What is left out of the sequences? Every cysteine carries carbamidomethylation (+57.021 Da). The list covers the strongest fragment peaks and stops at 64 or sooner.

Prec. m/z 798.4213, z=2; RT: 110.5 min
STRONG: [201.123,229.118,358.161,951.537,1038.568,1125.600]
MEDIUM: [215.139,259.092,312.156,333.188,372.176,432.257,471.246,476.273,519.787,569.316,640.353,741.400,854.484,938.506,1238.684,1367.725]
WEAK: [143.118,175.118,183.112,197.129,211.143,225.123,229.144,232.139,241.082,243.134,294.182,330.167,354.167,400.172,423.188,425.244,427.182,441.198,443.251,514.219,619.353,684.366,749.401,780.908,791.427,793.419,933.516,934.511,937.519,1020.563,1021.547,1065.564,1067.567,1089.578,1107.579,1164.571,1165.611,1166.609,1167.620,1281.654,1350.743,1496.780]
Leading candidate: VEELSSPLTAHVTGR [99%]
Theoretical neutral mass: 1594.8315 Da; Bonds covered: 14 of 14; Protein: Retinoid isomerohydrolase (RPE65, Q16518); Residues: 19-33; Taxon: Homo sapiens; Specificity: one end was not made by the enzyme; Stretches of unproven order: none
Labelled peaks: y1 at 175.12, internal LT-H2O at 197.13, a2 at 201.12, internal PL at 211.14, internal LT at 215.14, internal EL-H2O at 225.12, b2 at 229.12, y2 at 232.14, internal EE-H2O at 241.08, internal EL at 243.13, internal EE at 259.09, a3 at 330.17, y3 at 333.19, internal EEL-H2O at 354.17, b3 at 358.16, internal EEL at 372.18, y4 at 432.26, a4 at 443.25, b4 at 471.25, y9++ at 476.27, y10++ at 519.79, y5 at 569.32, internal PLTAHV at 619.35, y6 at 640.35, y13++ at 684.37, y7 at 741.40, y8 at 854.48, y9-NH3 at 934.51, y9 at 951.54, y10-H2O at 1020.56, y10-NH3 at 1021.55, y10 at 1038.57, y11 at 1125.60, y12 at 1238.68, y13 at 1367.73, y14 at 1496.78

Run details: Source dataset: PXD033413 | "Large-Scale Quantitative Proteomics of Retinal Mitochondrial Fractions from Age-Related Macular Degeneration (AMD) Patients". Material from Homo sapiens was analysed. Recorded for this sample: material: retinal pigment epithelium, organelle-enriched fraction; clinical group: early AMD (Minnesota Grading System stage 2). Cleavage enzyme: trypsin. Instrument: Orbitrap Fusion Lumos.